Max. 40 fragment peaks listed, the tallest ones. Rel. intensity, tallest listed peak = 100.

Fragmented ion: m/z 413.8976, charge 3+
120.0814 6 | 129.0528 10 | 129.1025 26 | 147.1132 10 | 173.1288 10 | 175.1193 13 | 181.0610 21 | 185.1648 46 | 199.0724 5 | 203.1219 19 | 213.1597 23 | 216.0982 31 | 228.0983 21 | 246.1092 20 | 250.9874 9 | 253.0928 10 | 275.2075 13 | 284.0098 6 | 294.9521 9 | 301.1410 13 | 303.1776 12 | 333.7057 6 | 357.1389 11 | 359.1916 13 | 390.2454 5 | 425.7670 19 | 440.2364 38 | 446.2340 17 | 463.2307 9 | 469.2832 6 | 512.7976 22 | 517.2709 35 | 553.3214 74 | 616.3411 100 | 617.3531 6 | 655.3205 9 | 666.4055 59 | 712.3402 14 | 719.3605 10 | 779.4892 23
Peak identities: 175.1193 y1 | 303.1776 y2 | 440.2364 y3 | 553.3214 y4 | 666.4055 y5 | 333.7057 y5^2+ | 779.4892 y6 | 390.2454 y6^2+ | 425.7670 y7^2+ | 469.2832 y8^2+ | 512.7976 y9^2+ | 216.0982 b2 | 199.0724 b2-17 | 228.0983 internal SSA-18 | 246.1092 internal SSA | 359.1916 internal SSAL
Candidate: SQSSALILHQR
ID confidence: very strong
Mods: none
Precursor error: -1.7 ppm
Share of listed intensity explained: 45%
Bonds covered: 9 of 10
Source protein: Zinc finger protein 396 (ZNF396, Q96N95)
Species: Homo sapiens
Measured neutral mass: 1238.671 Da

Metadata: organism=Homo sapiens. Peptide fragmentation: HCD.